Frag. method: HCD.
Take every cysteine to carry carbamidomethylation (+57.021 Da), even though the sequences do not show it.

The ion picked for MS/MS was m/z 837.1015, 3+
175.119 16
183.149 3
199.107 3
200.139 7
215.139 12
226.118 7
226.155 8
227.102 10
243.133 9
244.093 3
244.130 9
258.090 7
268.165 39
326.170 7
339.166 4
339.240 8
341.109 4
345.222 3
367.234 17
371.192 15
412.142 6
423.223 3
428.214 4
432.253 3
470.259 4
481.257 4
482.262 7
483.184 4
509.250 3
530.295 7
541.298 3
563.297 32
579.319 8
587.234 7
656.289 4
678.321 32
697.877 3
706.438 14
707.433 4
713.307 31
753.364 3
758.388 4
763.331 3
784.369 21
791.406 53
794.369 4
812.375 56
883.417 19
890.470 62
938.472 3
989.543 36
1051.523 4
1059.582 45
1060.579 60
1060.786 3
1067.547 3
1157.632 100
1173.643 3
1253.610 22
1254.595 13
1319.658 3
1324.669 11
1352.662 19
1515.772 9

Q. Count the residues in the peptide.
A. Peptide length = 24 residues.

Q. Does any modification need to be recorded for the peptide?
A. None to report.

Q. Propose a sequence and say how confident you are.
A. LEQVAPKGDEEGVPAVVIDMSGLR
ID confidence: 0.99

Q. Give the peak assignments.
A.
- y1, 175.119
- a2, 215.139
- internal-PK, 226.155
- b2, 243.133
- internal-VAP, 268.165
- y3, 345.222
- internal-VPAV, 367.234
- b3, 371.192
- internal-EQVA, 428.214
- y4, 432.253
- b4, 470.259
- b5, 541.298
- y5, 563.297
- y11++, 579.319
- internal-PKGDEE, 656.289
- y6, 678.321
- y7, 791.406
- y8, 890.470
- y9, 989.543
- y10, 1060.579
- y11, 1157.632
- b12, 1253.610
- a13, 1324.669
- b13, 1352.662

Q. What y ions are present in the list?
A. y1, y3, y4, y5, y6, y7, y8, y9, y10 and y11.

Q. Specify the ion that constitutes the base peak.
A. That peak, m/z 1157.632, is y11: the last 11 residues (PAVVIDMSGLR), charge 1+.